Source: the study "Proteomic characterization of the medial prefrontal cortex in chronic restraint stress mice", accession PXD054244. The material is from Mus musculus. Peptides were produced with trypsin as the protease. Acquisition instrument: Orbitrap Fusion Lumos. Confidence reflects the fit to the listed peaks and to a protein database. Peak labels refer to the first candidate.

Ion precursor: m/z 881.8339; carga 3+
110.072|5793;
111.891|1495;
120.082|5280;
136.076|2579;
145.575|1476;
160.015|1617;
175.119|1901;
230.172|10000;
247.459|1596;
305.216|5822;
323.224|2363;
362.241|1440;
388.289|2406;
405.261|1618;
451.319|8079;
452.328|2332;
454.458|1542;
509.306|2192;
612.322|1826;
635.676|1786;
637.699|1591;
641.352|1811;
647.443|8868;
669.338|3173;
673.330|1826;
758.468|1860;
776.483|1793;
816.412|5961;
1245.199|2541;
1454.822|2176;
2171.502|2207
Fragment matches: 451.319 = y1 | 647.443 = y3 | 776.483 = y4 | 362.241 = b1 | 509.306 = b2 | 669.338 = b3 | 816.412 = b4 | 758.468 = y4-H2O | 641.352 = a3 | 120.082 = imm F | 305.216 = whole tag
Proposed sequence: (tmtpro)-GFC(cam)FITFK(tmtpro)EEEPVK(tmtpro) 99%
Formula: C105[13C]21H194N20[15N]6O32S
Monoisotopic mass: 2642.4600 Da
Precursor mass error: +7.5 ppm
Backbone bonds with an ion: 7 of 13
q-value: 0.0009
From protein: Heterogeneous nuclear ribonucleoprotein D0 (Hnrnpd, Q60668)
Protein positions: 224-237
Taxon: Mus musculus
Observed mass: 2642.480 Da